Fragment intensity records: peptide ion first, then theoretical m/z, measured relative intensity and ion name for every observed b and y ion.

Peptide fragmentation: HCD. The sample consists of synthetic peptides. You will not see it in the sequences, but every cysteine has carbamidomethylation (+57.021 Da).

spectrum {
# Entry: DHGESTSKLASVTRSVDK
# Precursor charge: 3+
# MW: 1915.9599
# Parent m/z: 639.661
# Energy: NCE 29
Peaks
147.1128 <40> = y1
253.0931 <82> = b2
262.1397 <9> = y2
310.1146 <11> = b3
439.1572 <11> = b4
478.2276 <16> = b9 2+
481.7669 <4> = y9 2+
513.7462 <11> = b10 2+
526.1892 <2> = b5
538.3090 <13> = y10 2+
604.3413 <4> = y5
714.2689 <7> = b7
739.9123 <13> = y14 2+
804.4574 <16> = y7
828.4210 <9> = b16 2+
832.9443 <100> = y16 2+
842.3639 <9> = b8
885.9345 <16> = b17 2+
891.4894 <27> = y8
962.5266 <33> = y9
1075.6106 <9> = y10
}

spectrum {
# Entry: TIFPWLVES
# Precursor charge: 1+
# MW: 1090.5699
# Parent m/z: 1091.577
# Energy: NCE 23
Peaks
645.3395 <11> = b5
730.3770 <100> = y6
758.4236 <36> = b6
857.4920 <44> = b7
877.4454 <40> = y7
986.5346 <29> = b8
}

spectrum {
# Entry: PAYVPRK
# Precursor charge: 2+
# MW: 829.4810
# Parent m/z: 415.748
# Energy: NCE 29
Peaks
147.1128 <6> = y1
169.0972 <53> = b2
303.2139 <1> = y2
331.7029 <2> = y5 2+
332.1605 <18> = b3
342.6950 <1> = b6 2+
367.2214 <6> = y6 2+
400.2667 <35> = y3
431.2289 <2> = b4
499.3351 <23> = y4
662.3984 <100> = y5
733.4355 <85> = y6
}

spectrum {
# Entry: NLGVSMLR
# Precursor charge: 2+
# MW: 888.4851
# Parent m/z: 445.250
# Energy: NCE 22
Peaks
175.1190 <2> = y1
228.1343 <31> = b2
285.1557 <11> = b3
288.2030 <2> = y2
384.2242 <4> = b4
388.2284 <5> = y7 2+
419.2435 <2> = y3
506.2755 <24> = y4
605.3439 <10> = y5
662.3654 <100> = y6
775.4495 <2> = y7
}

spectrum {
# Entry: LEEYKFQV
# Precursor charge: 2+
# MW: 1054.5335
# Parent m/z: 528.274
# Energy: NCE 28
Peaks
118.0863 <11> = y1
243.1339 <97> = b2
246.1448 <5> = y2
372.1765 <13> = b3
393.2133 <10> = y3
521.3082 <22> = y4
535.2399 <4> = b4
663.3348 <1> = b5
684.3715 <38> = y5
810.4033 <5> = b6
813.4141 <100> = y6
938.4618 <8> = b7
942.4567 <43> = y7
}